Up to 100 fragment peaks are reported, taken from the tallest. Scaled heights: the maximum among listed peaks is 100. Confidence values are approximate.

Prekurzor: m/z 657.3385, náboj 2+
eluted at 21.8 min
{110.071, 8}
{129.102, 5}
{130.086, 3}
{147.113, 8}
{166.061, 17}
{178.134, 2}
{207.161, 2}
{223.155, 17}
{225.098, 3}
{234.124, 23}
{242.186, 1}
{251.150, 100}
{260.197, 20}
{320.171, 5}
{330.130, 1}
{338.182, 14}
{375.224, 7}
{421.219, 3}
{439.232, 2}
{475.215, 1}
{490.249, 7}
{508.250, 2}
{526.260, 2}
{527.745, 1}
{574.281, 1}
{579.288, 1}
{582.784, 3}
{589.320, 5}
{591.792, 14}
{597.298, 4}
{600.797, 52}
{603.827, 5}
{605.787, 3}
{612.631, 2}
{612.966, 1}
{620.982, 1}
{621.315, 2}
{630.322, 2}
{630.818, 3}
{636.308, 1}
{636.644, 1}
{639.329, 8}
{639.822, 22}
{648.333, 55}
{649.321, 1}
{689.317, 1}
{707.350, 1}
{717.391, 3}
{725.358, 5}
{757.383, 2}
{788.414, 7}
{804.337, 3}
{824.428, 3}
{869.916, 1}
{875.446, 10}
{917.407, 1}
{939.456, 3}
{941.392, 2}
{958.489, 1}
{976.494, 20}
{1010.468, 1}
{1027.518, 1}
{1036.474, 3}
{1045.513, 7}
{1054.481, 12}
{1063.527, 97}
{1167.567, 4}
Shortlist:
* LHSTSAQVDDLK, 99%
Calculated monoisotopic mass: 1312.6623 Da
Explained intensity: 81%
Cleavages seen: 11 of 11
Residues the ladder does not order: none
Matched peaks:
y1 147.113
y2 260.197
y3 375.224
y4 490.249
y5 589.320
y7 788.414
y8 875.446
y9 976.494
y10 1063.527
y11^2 600.797
b2 251.150
b3 338.182
b4 439.232
b5 526.260
b6 597.298
b7 725.358
b8 824.428
b9 939.456
b10 1054.481
b10^2 527.745
b11 1167.567
y1-H2O 129.102
y1-NH3 130.086
y2-H2O 242.186
y9-H2O 958.489
y10-H2O 1045.513
y11-H2O^2 591.792
b3-H2O 320.171
b4-H2O 421.219
b5-H2O 508.250
b6-H2O 579.288
b7-H2O 707.350
b10-H2O 1036.474
a2 223.155
precursor-H2O^2 648.333
HS internal 225.098
VDD internal 330.130
immonium H 110.071

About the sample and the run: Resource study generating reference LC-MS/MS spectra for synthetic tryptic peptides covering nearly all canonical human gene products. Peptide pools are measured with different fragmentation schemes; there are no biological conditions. Ions fragmented via HCD. No biological sample was used; the peptides were synthesised.